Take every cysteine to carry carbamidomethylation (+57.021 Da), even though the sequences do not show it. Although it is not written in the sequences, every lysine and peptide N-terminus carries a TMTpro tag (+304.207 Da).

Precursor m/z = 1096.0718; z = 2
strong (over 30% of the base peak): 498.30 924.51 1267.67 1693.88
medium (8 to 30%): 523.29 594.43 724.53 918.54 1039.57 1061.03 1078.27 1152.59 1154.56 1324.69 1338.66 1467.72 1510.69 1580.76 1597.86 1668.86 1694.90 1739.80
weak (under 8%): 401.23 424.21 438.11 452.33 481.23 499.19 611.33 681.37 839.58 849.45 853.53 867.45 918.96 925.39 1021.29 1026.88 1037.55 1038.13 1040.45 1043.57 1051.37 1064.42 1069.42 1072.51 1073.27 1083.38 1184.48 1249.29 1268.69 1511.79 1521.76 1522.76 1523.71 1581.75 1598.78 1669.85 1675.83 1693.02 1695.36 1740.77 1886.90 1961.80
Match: FAASWGIDDAELIPPER 99%
Monoisotopic mass: 2190.1282 Da
Error: +0.4 ppm
Intensity explained: 86%
Backbone bonds with an ion: 13 of 16
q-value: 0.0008
From protein: Dimethylglycine oxidase (KY5_1140, A0A291Q3R3)
Protein's organism: Streptomyces formicae
Observed mass: 2190.129 Da
Stretches of unproven order: D9-A10, P15-R17
What each peak is: 401.23 y3, 498.30 y4, 611.33 y5, 724.53 y6, 853.53 y7, 1039.57 y9, 1154.56 y10, 1267.67 y11, 1324.69 y12, 1510.69 y13, 1597.86 y14, 1668.86 y15, 1739.80 y16, 452.33 b1, 523.29 b2, 594.43 b3, 681.37 b4, 867.45 b5, 1037.55 b7, 1152.59 b8, 1338.66 b10, 1467.72 b11, 1580.76 b12, 1693.88 b13, 481.23 y4-NH3, 849.45 b5-H2O, 1675.83 b13-H2O, 424.21 a1, 839.58 a5, 924.51 y8 or b6, 499.19 y4 M+1, 1040.45 y9 M+1, 1268.69 y11 M+1, 1511.79 y13 M+1, 1581.75 b12 M+1, 1598.78 y14 M+1, 1669.85 y15 M+1, 1694.90 b13 M+1, 1740.77 y16 M+1

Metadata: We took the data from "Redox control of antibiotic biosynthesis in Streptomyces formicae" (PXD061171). The sample was taken from Streptomyces formicae. Sample details: material: whole-cell biomass; medium: SFM agar; time: 5 days growth. The peptides result from digestion with trypsin. Tandem mass spectra were obtained on Orbitrap Eclipse by means of CID fragmentation. MS2 resolution: low (0.5 m/z tolerance).